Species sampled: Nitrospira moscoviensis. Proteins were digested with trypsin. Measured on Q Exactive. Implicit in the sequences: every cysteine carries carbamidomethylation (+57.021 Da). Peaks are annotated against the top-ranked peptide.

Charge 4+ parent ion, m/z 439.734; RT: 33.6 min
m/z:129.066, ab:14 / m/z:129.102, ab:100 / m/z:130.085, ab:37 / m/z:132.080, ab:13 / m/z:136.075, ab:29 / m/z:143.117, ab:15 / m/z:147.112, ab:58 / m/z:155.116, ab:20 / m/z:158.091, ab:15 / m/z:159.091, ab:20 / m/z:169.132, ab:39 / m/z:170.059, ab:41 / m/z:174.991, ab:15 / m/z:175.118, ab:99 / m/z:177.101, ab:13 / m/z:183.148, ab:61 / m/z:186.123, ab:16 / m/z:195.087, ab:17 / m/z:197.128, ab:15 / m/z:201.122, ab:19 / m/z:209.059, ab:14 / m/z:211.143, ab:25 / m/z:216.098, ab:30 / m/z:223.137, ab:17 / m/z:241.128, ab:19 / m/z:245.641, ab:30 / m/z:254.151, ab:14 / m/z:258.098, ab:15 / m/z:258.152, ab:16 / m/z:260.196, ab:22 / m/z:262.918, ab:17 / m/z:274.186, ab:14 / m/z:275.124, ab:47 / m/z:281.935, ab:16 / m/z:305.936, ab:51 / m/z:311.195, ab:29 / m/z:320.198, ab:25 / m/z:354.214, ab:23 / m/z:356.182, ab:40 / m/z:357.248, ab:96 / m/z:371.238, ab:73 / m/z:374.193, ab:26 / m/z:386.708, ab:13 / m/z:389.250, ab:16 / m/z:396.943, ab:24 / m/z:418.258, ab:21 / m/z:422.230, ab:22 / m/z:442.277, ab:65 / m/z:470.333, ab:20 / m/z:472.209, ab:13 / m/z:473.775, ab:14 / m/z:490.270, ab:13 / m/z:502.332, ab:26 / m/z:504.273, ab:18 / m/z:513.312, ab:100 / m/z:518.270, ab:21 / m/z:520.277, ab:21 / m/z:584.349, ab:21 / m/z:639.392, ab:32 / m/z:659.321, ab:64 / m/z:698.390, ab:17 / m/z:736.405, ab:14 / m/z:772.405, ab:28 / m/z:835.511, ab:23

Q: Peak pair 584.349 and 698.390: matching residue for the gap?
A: The distance between the peaks is 114.041, which fits the residue mass of asparagine (N), 114.043.

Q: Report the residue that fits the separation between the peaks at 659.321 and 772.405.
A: For a gap of 113.084, the match is leucine or isoleucine (L/I), with residue mass 113.084.

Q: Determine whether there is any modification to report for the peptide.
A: No, nothing to report.

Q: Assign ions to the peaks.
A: y1 +R at 175.118, y2 +V at 274.186, y3 +P at 371.238, y3²⁺ at 186.123, y4 +A at 442.277, y5 +A at 513.312, y6 +A at 584.349, y7 +N at 698.390, b2 +HH at 275.124, b3 +V at 374.193, b6 +VAD at 659.321, b7 +L at 772.405, b7²⁺ at 386.708, b8²⁺ +A at 422.230, y1-NH3 at 158.091, y3-NH3 at 354.214, b3-H2O at 356.182

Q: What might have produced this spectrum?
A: HHVVADLASQNAAAPVR, firm, 99%
Likely also present: TRPYSSTEPVHTLIR/4 at m/z 439.99, with b2 at 258.152, y4 at 502.332, b4 at 518.270, y5 at 639.392, y7 at 835.511